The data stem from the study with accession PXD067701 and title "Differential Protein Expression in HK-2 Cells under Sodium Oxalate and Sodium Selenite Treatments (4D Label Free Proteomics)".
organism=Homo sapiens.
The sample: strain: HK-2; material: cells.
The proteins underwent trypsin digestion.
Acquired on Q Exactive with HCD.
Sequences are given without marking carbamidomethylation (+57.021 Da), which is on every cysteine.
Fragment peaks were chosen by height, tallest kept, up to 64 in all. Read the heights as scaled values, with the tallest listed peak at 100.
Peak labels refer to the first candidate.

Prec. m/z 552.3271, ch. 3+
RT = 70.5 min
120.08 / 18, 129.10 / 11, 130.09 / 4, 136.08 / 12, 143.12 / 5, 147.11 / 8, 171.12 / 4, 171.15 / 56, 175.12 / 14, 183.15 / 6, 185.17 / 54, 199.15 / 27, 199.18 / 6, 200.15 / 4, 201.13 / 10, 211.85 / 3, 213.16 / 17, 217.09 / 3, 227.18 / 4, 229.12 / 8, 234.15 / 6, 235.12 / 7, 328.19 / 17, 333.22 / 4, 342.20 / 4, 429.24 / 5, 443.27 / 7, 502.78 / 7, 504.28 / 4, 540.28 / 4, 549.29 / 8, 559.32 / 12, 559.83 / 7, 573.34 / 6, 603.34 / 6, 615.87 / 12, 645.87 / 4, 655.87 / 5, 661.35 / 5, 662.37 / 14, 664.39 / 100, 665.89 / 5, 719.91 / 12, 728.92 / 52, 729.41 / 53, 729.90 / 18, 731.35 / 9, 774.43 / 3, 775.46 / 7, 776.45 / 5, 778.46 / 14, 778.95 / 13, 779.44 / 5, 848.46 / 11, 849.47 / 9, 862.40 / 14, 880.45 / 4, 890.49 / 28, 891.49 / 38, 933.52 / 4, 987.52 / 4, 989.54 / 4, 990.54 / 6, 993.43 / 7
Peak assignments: 136.08 [imm. Y]; 171.15 [a2]; 175.12 [y1]; 199.15 [b2]; 328.19 [b3]; 502.78 [y7++]; 615.87 [y9++]; 655.87 [y10-NH3++]; 664.39 [y10++]; 719.91 [y11-H2O++]; 728.92 [y11++]; 987.52 [y7-NH3]
Suggested sequence: VVEPLLRPQWYVR (99%)
Formula: C79H123N21O18
Precursor mass error: +14.5 ppm
Explained intensity: 38%
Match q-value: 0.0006
Protein match: Valine--tRNA ligase (VARS1, P26640)
Position in protein: 669-681
Cleavage: one end was not made by the enzyme